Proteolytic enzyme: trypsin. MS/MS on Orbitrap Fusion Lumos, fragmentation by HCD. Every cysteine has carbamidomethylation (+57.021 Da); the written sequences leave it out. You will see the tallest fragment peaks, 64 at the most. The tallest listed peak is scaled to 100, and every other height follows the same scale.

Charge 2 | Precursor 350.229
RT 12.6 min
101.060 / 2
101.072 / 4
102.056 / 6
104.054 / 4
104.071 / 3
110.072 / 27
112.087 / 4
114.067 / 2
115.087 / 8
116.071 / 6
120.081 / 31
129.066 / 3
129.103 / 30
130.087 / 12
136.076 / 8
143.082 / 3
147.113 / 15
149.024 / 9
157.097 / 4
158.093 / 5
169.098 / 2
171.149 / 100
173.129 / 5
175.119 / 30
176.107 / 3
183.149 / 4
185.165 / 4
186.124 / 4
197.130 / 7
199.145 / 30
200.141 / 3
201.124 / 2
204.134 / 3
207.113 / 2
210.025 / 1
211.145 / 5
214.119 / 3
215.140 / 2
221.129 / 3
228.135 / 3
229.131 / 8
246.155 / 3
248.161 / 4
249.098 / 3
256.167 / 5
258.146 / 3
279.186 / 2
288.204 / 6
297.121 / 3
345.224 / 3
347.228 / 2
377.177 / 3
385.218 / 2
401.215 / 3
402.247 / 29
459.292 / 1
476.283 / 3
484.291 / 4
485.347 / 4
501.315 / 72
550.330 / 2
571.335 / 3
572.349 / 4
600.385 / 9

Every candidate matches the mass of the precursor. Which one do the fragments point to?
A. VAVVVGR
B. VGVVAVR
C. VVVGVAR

Choice C (VVVGVAR).

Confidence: 0.99
Fragment ions: 175.119 = y_1+, 246.155 = y_2+, 345.224 = y_3+, 402.247 = y_4+, 501.315 = y_5+, 600.385 = y_6+, 199.145 = b_2+, 158.093 = y_1-NH3+, 229.131 = y_2-NH3+, 385.218 = y_4-NH3+, 484.291 = y_5-NH3+, 171.149 = a_2+, 129.103 = int VG-CO, 157.097 = int VG, 228.135 = int GVA, 256.167 = int VVG, 112.087 = imm. R-NH3